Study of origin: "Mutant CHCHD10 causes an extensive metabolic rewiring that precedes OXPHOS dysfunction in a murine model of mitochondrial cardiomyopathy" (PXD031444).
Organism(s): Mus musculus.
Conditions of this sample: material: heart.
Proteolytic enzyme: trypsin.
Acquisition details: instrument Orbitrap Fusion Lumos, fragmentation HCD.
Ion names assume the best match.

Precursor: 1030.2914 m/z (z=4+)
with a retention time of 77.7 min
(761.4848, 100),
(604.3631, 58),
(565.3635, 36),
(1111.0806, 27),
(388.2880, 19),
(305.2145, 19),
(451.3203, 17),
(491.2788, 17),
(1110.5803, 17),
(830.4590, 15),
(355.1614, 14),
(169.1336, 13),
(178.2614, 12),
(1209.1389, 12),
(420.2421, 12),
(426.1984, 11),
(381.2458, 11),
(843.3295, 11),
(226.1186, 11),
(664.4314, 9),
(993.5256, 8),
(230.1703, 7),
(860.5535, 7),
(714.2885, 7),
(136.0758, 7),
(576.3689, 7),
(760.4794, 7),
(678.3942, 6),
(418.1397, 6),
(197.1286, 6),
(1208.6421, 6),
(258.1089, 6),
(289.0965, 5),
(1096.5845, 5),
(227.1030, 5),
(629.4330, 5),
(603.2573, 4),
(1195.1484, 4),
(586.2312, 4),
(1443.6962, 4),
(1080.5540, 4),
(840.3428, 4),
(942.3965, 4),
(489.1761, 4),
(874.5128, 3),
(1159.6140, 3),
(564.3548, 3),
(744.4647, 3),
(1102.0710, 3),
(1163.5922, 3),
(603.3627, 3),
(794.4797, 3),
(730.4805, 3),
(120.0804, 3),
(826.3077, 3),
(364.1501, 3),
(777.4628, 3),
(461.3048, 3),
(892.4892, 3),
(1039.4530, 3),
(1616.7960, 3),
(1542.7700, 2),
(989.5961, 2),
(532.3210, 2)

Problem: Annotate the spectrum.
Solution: y1 +K(tmtpro) = 451.32, y2 +N = 565.36, y3 +V = 664.43, y4 +P = 761.48, y4++ = 381.25, y5 +V = 860.55, y6 +E = 989.60, y18+++ = 892.49, b1 +(tmtpro)-D = 420.24, b2 +A = 491.28, b3 +L = 604.36, b5 +PE = 830.46, b6 +Y = 993.53, b7 +S = 1080.55, b10 +TFD = 1443.70, b11 +V = 1542.77, b14++ +NMK(tmtpro) = 1110.58, b16++ +PV = 1208.64, y4-NH3 = 744.46, b8-H2O = 1163.59, b14-NH3++ = 1102.07, a3 = 576.37, int. PV-CO = 169.13, int. PV = 197.13, int. PQ = 226.12, int. PE = 227.10, int. QE = 258.11, int. C(cam)Q = 289.10, int. PQE = 355.16, int. TFD = 364.15, int. C(cam)QE = 418.14, int. PQEA = 426.20, int. QEAC(cam) = 489.18, int. MK(tmtpro) = 564.35, int. PQEAC(cam) = 586.23, int. K(tmtpro)PV = 629.43, int. NMK(tmtpro) = 678.39, int. PQEAC(cam)Q = 714.29, int. VNMK(tmtpro) = 777.46, imm(F) = 120.08, imm(Y) = 136.08, cleaved tag = 305.21, b14++ 13C = 1111.08, b16++ 13C = 1209.14

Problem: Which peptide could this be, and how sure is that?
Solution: (tmtpro)-DALPEYSTFDVNMK(tmtpro)PVPQEAC(cam)QEVPVNK(tmtpro)
Est. probability: 99%

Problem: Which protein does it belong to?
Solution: Large ribosomal subunit protein bL19m (Mrpl19, Q9D338), residues 192 to 219.